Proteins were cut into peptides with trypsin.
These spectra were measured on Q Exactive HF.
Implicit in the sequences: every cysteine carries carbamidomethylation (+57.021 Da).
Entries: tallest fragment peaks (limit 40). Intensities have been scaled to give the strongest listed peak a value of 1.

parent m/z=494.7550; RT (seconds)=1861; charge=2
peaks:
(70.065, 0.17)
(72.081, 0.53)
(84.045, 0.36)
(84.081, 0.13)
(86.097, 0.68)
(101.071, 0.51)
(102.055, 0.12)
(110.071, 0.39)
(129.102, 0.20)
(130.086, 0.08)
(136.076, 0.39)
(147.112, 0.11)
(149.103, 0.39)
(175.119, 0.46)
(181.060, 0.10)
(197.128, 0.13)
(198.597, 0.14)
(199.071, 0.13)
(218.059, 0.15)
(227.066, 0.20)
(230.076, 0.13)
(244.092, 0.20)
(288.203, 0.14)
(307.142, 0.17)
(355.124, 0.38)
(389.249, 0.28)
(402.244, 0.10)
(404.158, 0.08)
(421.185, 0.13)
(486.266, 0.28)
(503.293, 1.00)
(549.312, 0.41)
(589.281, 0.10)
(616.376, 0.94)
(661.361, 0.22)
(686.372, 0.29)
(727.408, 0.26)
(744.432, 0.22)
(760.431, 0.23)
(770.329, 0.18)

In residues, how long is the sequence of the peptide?
8 residues.

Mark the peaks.
y1 +R 175.119
y2 +L 288.203
y3 +T 389.249
y4 +N 503.293
y5 +L 616.376
y6 +Q 744.432
y4-NH3 486.266
y6-NH3 727.408
b2-H2O 227.066
b3-H2O 355.124
a1 102.055
internal DQ 244.092
imm(E-H2O) 84.045
imm(L/I) 86.097
imm(Q) 101.071

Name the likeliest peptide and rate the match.
EDQLNTLR
How sure: very strong
Other candidates: none

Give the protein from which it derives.
Fer-1-related (A0A5K4EP01), residues 736 to 743 (not unique: other genes encoding it, 4).

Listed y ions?
y1, y2, y3, y4, y5 and y6.

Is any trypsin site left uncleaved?
None present.